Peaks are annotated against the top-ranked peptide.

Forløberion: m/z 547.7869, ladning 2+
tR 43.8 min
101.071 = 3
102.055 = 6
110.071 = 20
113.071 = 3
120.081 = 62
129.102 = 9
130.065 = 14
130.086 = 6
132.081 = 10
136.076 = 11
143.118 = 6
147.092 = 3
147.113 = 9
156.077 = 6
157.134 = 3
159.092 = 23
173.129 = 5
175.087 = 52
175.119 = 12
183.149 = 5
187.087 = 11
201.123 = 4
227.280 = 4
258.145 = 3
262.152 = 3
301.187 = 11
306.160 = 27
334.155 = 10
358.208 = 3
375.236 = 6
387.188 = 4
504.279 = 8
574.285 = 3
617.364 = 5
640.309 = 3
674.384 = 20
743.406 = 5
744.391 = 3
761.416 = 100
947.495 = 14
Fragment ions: 175.12 [y1 +R], 262.15 [y2 +S], 375.24 [y3 +L], 504.28 [y4 +E], 617.36 [y5 +I], 674.38 [y6 +G], 761.42 [y7 +S], 947.50 [y8 +W], 334.16 [b2 +FW], 358.21 [y3-17], 743.41 [y7-18], 744.39 [y7-17], 306.16 [a2], 173.13 [internal LS-28], 201.12 [internal LS], 258.15 [internal SGI], 387.19 [internal SGIE], 102.06 [imm. E], 120.08 [imm. F], 159.09 [imm. W]
First choice: FWSGIELSR
Certainty: 99%
Modified residues: none
Chemical formula: C51H75N13O14
Theoretical neutral mass: 1093.5556 Da
Explained intensity: 63%
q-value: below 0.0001

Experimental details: Protease: trypsin. Spectra were acquired by HCD fragmentation.